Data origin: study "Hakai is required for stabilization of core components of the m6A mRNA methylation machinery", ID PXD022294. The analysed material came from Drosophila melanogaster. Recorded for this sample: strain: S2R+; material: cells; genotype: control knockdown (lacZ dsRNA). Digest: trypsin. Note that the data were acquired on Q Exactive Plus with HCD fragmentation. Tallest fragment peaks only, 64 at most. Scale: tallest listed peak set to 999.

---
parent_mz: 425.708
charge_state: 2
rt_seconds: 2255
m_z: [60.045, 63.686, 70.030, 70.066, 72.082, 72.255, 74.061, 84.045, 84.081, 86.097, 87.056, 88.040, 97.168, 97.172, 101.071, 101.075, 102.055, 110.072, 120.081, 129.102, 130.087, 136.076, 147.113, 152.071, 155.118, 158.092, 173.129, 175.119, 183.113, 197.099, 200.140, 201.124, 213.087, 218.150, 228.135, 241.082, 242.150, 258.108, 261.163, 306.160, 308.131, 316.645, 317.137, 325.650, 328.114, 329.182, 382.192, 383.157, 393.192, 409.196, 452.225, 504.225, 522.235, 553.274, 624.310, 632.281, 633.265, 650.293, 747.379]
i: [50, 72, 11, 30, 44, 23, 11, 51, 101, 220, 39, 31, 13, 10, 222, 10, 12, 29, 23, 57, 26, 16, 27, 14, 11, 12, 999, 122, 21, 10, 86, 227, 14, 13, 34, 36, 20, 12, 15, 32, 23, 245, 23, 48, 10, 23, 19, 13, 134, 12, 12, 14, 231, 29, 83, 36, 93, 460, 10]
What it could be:
#1 SLQESMR - very strong, 99%
Modifications: none
Elemental formula: C33H59N11O13S
Monoisotopic mass: 849.4015 Da
Share of listed intensity explained: 77%
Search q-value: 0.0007
Taxon: Drosophila melanogaster
Order taken from the database: none
Assigned peaks:
175.119 → y1
306.160 → y2
393.192 → y3
522.235 → y4
650.293 → y5
325.650 → y5 2+
382.192 → y6 2+
201.124 → b2
329.182 → b3
158.092 → y1-NH3
504.225 → y4-H2O
632.281 → y5-H2O
633.265 → y5-NH3
316.645 → y5-H2O 2+
317.137 → y5-NH3 2+
183.113 → b2-H2O
60.045 → a1
173.129 → a2
242.150 → int. LQ
258.108 → int. QE
84.045 → immonium E-H2O
86.097 → immonium L/I
101.071 → immonium Q
102.055 → immonium E